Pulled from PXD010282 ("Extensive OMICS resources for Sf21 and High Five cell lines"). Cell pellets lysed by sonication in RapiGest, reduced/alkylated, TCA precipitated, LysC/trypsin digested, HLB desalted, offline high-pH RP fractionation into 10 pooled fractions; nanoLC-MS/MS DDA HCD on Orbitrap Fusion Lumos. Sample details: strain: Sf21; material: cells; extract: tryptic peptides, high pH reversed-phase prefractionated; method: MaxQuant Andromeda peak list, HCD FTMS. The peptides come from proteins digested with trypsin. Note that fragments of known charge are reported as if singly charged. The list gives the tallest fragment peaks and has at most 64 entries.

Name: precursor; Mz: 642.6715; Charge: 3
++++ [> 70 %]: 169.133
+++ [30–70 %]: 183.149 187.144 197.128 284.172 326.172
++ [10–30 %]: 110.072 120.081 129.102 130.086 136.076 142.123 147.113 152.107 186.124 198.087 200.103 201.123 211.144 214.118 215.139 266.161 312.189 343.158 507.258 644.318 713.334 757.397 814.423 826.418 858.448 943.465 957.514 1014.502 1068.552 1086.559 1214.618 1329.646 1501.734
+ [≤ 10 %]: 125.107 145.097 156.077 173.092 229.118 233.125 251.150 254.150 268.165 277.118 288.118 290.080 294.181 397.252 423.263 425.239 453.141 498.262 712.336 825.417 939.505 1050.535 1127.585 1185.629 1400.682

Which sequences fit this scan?
LTPLTADSLAEGIHC(+57.02)TVK
Posterior probability: 99%
Other contenders: none in contention

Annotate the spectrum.
110.072 H immonium; 129.102 y1-H2O; 130.086 y1-NH3; 147.113 y1; 187.144 a2; 197.128 b2-H2O; 215.139 b2; 288.118 int(TAD); 294.181 b3-H2O; 312.189 b3; 507.258 y4; 644.318 y5; 757.397 y6; 814.423 y7; 943.465 y8; 1014.502 y9; 1127.585 y10; 1214.618 y11; 1329.646 y12; 1400.682 y13; 1501.734 y14

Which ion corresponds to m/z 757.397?
The ion observed at m/z 757.397 is y6. It represents the last 6 residues (IHCTVK), charge 1+.

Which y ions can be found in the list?
y1, y4, y5, y6, y7, y8, y9, y10, y11, y12, y13 and y14.

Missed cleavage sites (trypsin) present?
None were missed.